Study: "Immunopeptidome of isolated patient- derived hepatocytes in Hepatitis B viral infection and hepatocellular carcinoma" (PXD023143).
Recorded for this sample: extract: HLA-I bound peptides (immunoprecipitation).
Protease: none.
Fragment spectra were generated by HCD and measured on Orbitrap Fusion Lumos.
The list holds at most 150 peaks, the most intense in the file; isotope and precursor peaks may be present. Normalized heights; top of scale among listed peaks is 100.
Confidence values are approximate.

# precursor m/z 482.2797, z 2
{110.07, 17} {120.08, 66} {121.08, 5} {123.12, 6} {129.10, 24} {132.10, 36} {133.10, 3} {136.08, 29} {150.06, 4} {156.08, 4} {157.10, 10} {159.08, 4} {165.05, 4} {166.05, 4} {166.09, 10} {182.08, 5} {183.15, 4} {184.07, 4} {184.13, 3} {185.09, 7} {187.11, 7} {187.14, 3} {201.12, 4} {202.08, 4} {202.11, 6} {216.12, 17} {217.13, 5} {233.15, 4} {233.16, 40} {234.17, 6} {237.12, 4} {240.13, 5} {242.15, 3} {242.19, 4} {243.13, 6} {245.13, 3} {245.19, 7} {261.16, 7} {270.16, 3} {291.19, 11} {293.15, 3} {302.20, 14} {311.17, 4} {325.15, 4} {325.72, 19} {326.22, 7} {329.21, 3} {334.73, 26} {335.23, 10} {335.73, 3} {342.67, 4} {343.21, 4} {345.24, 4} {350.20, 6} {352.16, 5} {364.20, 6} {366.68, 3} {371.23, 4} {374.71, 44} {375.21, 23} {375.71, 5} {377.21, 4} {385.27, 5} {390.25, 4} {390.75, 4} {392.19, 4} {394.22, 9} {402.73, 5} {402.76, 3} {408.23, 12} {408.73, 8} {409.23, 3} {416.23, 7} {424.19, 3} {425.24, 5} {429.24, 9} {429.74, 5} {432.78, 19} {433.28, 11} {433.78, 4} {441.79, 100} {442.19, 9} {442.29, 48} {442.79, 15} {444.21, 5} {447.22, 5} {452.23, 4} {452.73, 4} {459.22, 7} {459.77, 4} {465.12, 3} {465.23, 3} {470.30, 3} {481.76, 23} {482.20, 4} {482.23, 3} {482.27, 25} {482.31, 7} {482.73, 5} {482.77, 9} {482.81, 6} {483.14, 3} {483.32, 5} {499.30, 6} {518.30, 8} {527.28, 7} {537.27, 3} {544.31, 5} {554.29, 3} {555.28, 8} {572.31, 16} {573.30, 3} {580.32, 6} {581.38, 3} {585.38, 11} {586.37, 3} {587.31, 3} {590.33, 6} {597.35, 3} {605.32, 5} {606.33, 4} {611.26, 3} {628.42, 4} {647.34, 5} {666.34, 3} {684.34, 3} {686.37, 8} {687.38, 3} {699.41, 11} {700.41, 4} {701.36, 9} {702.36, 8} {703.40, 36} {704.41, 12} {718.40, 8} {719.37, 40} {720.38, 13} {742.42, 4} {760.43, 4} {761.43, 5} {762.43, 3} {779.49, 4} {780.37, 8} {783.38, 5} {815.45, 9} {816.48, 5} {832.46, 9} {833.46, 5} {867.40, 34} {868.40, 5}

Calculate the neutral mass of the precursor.
962.545 Da, calculated as (m/z − 1.00728) × 2.

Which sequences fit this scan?
FIKESNLL (90%); FLGKASDLL (10%)
The evidence is split between these peptides.

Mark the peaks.
132.10: y1 +L, 245.19: y2 +L, 703.40: y6, 816.48: y7 +I, 261.16: b2 +FI, 518.30: b4 +KE, 719.37: b6 +SN, 832.46: b7 +L, 686.37: y6-NH3, 701.36: b6-H2O, 233.16: a2, 371.23: internal IKE, 444.21: internal ESNL, 459.22: internal KESN, 120.08: immonium F, 121.08: immonium F M+1, 133.10: y1 M+1, 234.17: a2 M+1, 687.38: y6-NH3 M+1, 704.41: y6 M+1, 720.38: b6 M+1

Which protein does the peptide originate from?
Zinc finger protein 875 (ZNF875, P10072), residues 254 to 261.

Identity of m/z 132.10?
m/z 132.10 is y1: the last residue (L), charge 1+.

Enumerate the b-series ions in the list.
b2, b4, b6 and b7.